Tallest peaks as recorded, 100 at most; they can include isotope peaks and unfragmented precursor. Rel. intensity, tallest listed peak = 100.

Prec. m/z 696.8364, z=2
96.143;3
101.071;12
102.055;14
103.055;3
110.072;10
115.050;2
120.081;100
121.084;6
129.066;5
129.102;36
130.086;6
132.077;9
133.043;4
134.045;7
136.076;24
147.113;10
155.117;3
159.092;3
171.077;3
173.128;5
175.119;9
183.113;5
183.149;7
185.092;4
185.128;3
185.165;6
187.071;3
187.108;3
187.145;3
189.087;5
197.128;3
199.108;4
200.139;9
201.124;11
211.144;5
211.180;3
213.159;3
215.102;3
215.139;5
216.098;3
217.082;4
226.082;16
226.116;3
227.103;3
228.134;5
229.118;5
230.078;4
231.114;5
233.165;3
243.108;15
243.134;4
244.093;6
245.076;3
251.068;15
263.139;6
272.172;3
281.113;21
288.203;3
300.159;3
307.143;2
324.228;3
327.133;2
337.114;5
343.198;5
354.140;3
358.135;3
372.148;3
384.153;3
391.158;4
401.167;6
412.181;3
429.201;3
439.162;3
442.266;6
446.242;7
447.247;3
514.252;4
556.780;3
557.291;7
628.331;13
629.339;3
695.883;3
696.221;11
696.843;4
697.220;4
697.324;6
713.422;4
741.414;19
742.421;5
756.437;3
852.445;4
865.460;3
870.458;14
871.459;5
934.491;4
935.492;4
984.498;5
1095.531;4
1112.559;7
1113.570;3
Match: KVDVDALENQFD (prob. 0.99)
Modifications: none; Formula: C60H93N15O23; Theoretical neutral mass: 1391.6569 Da; Mass error: +1.0 ppm; Share of listed intensity explained: 41%; Bonds covered: 9 of 11; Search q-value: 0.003; Cleavage: one end was not made by the enzyme; Residues the ladder does not order: K1-D3
What each peak is:
| m/z | ion |
|---|---|
| 120.08 | Imm-F |
| 281.11 | y2 |
| 741.41 | b7 |
| 102.06 | Imm-E |
| 870.46 | b8 |
| 628.33 | b6 |
| 101.07 | Imm-Q |
| 134.05 | y1 |
| 557.29 | b5 |
| 1112.56 | b10 |
| 121.08 | Imm-F iso1 |
| 442.27 | b4 |
| 401.17 | internal DVDA |
| 211.14 | b2-NH3 |
| 984.50 | b9 |
| 742.42 | b7 iso1 |
| 871.46 | b8 iso1 |
| 343.20 | b3 |
| 1095.53 | b10-NH3 |
| 852.45 | b8-H2O |
| 391.16 | y3-H2O |
| 713.42 | a7 |
| 429.20 | internal VDVD |
| 1113.57 | b10 iso1 |
| 556.78 | b10^2 |
| 629.34 | b6 iso1 |

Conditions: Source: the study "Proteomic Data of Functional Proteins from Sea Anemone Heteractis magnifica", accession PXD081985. Experimental condition: organism: Heteractis magnifica; material: tentacle tissue. Peptides were produced with trypsin as the protease. Spectra from Q Exactive, fragmentation method HCD.